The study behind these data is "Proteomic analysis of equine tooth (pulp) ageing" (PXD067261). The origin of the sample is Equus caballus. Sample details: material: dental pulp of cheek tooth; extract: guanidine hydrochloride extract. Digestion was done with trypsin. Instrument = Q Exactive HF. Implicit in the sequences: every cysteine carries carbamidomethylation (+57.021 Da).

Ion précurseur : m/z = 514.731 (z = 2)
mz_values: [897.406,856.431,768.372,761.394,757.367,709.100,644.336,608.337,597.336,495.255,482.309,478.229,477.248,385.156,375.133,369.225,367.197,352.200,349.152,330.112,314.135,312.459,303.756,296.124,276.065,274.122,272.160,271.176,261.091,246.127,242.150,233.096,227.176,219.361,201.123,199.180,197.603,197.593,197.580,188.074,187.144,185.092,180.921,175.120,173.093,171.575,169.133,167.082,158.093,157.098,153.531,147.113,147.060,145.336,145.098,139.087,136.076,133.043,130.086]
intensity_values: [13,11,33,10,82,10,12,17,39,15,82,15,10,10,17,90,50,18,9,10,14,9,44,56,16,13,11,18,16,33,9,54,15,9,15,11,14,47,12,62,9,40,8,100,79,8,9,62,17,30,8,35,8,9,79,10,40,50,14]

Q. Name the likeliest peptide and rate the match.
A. MECLQGYK (prob. 99%)

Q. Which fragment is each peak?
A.
147.11	y1
367.20	y3
495.26	y4
608.34	y5
768.37	y6
897.41	y7
261.09	b2
130.09	y1-NH3
477.25	y4-H2O
478.23	y4-NH3
233.10	a2
133.04	Imm-C(cam)
136.08	Imm-Y